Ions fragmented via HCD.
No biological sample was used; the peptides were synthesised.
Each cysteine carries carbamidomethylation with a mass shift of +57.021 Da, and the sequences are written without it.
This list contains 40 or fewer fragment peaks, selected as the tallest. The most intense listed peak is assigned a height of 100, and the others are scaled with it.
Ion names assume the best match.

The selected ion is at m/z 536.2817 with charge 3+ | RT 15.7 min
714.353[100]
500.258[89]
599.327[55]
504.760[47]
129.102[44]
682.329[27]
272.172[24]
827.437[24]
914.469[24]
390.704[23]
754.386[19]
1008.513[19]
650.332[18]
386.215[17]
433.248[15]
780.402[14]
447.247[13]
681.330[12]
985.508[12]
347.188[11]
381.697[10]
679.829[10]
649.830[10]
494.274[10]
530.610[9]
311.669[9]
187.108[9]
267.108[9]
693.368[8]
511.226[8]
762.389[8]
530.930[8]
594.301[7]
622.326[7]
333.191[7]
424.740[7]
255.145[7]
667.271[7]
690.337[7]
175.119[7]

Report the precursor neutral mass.
Evaluating 3 × (m/z − 1.00728) gives 1605.823 Da.

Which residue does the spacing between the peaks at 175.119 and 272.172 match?
That is a gap of 97.053, so it matches proline (P) (residue mass 97.053).

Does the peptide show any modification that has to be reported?
None.

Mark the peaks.
y6 (714.353), y4 (500.258), y5 (599.327), b9²⁺ (504.760), y2 (272.172), y7 (827.437), y8 (914.469), b7²⁺ (390.704), y13²⁺ (754.386), b9 (1008.513), y3 (386.215), b7 (780.402), b8²⁺ (447.247), y12-H2O²⁺ (681.330), y9 (985.508), b6²⁺ (347.188), b7-H2O²⁺ (381.697), b4 (494.274), p-NH3³⁺ (530.610), b5²⁺ (311.669), internal EH (267.108), b6 (693.368), b7-H2O (762.389), b5 (622.326), y2-NH3 (255.145), y12²⁺ (690.337), y1 (175.119)

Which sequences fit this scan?
VKEHQASLDVNNPR
Chance of being right: 0.99

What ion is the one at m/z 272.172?
The peak at m/z 272.172 comes from y2, that is, the last 2 residues (PR), charge 1+.